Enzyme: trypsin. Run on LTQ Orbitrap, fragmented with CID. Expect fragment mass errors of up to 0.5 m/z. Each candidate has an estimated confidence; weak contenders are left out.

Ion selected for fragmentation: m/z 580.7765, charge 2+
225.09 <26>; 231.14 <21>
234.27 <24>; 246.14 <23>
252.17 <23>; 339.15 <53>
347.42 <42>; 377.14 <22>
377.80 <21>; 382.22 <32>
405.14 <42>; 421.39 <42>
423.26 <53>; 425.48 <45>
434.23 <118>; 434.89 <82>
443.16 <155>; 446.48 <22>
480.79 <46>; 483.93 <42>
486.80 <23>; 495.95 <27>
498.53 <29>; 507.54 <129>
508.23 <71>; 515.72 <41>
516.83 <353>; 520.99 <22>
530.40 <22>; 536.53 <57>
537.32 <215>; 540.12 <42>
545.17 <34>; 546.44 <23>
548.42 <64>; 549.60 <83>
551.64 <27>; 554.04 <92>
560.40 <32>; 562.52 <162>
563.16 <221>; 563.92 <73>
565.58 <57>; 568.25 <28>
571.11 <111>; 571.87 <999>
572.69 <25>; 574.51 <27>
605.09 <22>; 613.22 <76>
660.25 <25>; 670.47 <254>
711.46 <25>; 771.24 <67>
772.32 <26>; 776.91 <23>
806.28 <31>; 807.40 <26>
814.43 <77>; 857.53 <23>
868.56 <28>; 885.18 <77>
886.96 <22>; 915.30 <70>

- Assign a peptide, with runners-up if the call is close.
  GAFNTGEHTAR [secure, 99%]

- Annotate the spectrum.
  571.87 [precursor-H2O++]; 516.83 [y9++]; 670.47 [y6]; 443.16 [y8++]; 434.23 [y8-H2O++]; 613.22 [y5]; 915.30 [b9]; 771.24 [y7]; 772.32 [y7 isotope]; 660.25 [b7-NH3]; 246.14 [y2]

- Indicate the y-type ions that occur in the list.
  y2, y5, y6, y7, y8 and y9.

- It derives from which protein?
  Glycosidase (C8U37_104101, A0A2T5INQ6), residues 545 to 555.